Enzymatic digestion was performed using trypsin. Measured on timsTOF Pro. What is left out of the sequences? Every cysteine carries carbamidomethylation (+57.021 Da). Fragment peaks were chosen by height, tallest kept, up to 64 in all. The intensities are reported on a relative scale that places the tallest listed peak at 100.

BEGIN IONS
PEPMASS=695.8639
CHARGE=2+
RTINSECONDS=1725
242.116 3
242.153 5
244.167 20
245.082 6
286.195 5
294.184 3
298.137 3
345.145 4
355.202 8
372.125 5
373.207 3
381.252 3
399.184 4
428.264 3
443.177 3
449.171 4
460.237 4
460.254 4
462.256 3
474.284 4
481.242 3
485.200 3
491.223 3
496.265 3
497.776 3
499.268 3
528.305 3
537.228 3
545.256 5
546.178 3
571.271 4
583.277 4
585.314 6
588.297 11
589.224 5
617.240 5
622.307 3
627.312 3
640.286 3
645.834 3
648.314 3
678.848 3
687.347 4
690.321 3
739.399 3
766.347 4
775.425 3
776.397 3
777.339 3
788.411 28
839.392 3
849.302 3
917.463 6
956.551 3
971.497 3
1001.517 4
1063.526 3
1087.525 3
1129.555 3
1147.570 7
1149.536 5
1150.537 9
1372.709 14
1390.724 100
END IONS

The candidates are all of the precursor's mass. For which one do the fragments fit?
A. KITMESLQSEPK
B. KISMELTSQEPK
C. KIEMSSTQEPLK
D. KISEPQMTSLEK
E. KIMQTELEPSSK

Pick A, KITMESLQSEPK.

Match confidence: high
Peaks accounted for: 1390.724 = parent | 788.411 = y7 | 244.167 = y2 | 588.297 = y5 | 355.202 = y3-H2O | 1147.570 = b10 | 917.463 = y8 | 585.314 = b5-H2O | 1149.536 = y10 | 687.347 = parent-NH3^2 | 571.271 = y5-NH3 | 460.237 = y4 | 449.171 = int(TMES) | 1001.517 = b9-NH3 | 1129.555 = b10-H2O | 373.207 = y3